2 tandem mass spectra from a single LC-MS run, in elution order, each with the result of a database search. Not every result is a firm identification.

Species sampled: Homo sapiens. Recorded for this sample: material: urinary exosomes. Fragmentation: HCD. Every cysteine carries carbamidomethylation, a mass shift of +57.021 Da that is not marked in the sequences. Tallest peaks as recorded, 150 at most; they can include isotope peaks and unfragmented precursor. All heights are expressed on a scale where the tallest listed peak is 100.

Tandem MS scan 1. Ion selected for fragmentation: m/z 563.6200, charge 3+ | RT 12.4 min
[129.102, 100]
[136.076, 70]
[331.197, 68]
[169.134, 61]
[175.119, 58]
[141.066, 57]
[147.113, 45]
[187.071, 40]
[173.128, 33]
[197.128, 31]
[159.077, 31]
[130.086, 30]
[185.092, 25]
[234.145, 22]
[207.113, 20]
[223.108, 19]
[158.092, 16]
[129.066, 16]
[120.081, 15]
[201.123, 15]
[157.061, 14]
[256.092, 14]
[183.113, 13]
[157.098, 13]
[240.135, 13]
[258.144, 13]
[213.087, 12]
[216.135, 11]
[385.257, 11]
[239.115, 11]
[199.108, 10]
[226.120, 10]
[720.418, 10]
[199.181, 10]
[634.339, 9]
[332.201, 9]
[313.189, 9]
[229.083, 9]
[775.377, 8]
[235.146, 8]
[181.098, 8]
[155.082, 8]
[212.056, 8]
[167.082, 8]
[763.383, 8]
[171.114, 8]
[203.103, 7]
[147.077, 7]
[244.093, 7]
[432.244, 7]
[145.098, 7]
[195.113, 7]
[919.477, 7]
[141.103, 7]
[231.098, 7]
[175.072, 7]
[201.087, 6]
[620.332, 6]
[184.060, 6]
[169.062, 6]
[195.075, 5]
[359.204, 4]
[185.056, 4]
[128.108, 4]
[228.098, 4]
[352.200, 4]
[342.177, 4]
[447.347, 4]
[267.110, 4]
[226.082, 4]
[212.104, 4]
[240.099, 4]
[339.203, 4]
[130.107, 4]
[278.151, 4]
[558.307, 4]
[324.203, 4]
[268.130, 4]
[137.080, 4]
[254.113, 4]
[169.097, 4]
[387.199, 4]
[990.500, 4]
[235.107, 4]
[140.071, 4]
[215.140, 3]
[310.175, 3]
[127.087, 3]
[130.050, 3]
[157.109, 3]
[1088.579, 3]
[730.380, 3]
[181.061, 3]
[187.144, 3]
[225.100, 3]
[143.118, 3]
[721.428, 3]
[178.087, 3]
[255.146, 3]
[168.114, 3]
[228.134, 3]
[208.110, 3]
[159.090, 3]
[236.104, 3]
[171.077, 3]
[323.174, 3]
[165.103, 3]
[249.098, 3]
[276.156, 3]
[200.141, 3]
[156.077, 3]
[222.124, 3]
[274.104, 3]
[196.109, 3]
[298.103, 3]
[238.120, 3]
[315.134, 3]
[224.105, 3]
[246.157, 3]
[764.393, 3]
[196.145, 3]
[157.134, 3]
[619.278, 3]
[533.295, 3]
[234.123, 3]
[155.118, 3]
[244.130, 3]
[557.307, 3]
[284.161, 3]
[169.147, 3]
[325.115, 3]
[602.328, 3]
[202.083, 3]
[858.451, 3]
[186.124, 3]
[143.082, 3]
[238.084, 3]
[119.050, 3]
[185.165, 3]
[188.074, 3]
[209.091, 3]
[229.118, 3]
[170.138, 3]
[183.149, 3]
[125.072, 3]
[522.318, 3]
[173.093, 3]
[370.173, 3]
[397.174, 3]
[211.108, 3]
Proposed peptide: [Acetyl]-ADSSPAKAGVETTTPSK
P(correct): 0.90
Other possibilities: nothing close
Modified residues: acetylation on the N-terminus
Labelled peaks: 129.10 (y(1)-H2O+); 130.09 (y(1)-NH3+); 130.11 (y(1)-H2O+ iso1); 147.11 (y(1)+); 157.10 (y(3)-H2O++); 201.09 (a(2)+); 208.11 (y(4)-NH3++); 216.14 (y(2)-H2O+); 228.13 (int AGV); 229.08 (b(2)+); 234.15 (y(2)+); 235.15 (y(2)+ iso1); 258.14 (y(5)-H2O++); 298.10 (b(3)-H2O+); 313.19 (y(3)-H2O+); 331.20 (y(3)+); 332.20 (y(3)+ iso1); 432.24 (y(4)+); 533.30 (y(5)+); 634.34 (y(6)+); 763.38 (y(7)+); 764.39 (y(7)+ iso1); 919.48 (y(9)+); 990.50 (y(10)+)

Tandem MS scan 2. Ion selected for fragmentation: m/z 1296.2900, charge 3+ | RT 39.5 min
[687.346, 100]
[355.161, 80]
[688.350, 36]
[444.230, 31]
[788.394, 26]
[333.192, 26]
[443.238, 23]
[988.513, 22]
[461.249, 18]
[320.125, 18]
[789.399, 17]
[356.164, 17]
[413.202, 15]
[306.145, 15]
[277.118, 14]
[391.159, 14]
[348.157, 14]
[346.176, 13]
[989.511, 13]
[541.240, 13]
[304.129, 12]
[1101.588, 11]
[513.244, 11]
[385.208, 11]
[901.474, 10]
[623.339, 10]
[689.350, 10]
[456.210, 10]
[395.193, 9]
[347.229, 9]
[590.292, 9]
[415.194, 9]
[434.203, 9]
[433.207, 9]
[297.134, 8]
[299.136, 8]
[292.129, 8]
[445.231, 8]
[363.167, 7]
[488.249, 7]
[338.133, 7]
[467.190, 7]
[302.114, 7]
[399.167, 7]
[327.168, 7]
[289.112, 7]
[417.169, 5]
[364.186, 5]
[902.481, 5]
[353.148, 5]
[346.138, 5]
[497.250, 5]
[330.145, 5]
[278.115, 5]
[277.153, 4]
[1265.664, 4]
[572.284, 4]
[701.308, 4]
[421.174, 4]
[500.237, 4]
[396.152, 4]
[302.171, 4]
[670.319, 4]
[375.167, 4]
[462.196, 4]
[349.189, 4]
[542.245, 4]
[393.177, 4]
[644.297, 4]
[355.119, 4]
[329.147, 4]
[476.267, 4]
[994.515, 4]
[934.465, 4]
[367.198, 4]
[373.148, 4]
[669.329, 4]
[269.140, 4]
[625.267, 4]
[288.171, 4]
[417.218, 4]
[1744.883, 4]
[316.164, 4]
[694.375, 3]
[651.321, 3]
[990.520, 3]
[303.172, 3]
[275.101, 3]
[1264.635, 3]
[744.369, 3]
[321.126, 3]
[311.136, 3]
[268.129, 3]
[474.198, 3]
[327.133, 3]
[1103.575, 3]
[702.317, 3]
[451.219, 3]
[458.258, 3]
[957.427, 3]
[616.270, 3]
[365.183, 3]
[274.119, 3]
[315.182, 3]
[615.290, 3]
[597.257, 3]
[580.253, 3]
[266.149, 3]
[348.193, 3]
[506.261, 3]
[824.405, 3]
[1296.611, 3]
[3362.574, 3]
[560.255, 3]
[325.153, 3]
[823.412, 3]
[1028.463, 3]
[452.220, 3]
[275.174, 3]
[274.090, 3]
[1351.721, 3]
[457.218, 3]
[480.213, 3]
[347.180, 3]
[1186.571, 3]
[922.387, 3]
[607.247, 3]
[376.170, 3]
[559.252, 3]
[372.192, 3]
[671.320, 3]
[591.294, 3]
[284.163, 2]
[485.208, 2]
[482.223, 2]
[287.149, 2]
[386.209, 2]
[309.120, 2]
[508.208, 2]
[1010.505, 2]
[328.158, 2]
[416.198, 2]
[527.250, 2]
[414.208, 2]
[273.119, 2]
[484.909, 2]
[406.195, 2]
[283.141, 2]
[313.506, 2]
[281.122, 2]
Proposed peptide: DGSPVN[Deamidated]TGVETTTPSKQSNNKYAASSYLSLTPEQWK
P(correct): 0.55
Other possibilities: DGSPVNTGVETTTPSKQSNN[Deamidated]KYAASSYLSLTPEQWK - 0.10; DGSPVNTGVETTTPSKQSN[Deamidated]NKYAASSYLSLTPEQWK - 0.10; DGSPVNTGVETTTPSKQ[Deamidated]SNNKYAASSYLSLTPEQWK - 0.05
Too few site-determining ions to place the modification firmly.
Labelled peaks under the best match: 266.15 (int SPV-H2O); 284.16 (int SPV); 302.17 (int SLT); 306.15 (int YAA); 315.18 (y(2)-H2O+); 316.16 (y(2)-NH3+); 320.13 (int SSY-H2O); 321.13 (int SSY-H2O iso1); 333.19 (y(2)+); 338.13 (int SSY); 346.18 (int SYL-H2O); 347.18 (int SYL-H2O iso1); 355.16 (int PEQ); 356.16 (int PEQ iso1); 364.19 (int SYL); 393.18 (int YAAS); 413.20 (int PVN[Deamidated]T); 414.21 (int PVN[Deamidated]T iso1); 443.24 (y(3)-H2O+); 444.23 (y(3)-NH3+); 445.23 (y(3)-NH3+ iso1); 451.22 (int SSYL); 456.21 (b(5)+); 461.25 (y(3)+); 541.24 (int PEQW); 542.25 (int PEQW iso1); 572.28 (y(4)-H2O+); 590.29 (y(4)+); 591.29 (y(4)+ iso1); 669.33 (y(5)-H2O+); 670.32 (y(5)-NH3+); 671.32 (y(5)-NH3+ iso1); 687.35 (y(5)+); 688.35 (y(5)+ iso1); 689.35 (y(5)+ iso2); 788.39 (y(6)+); 789.40 (y(6)+ iso1); 901.47 (y(7)+); 902.48 (y(7)+ iso1); 957.43 (b(10)+); 988.51 (y(8)+); 989.51 (y(8)+ iso1); 990.52 (y(8)+ iso2); 1101.59 (y(9)+); 1264.64 (y(10)+)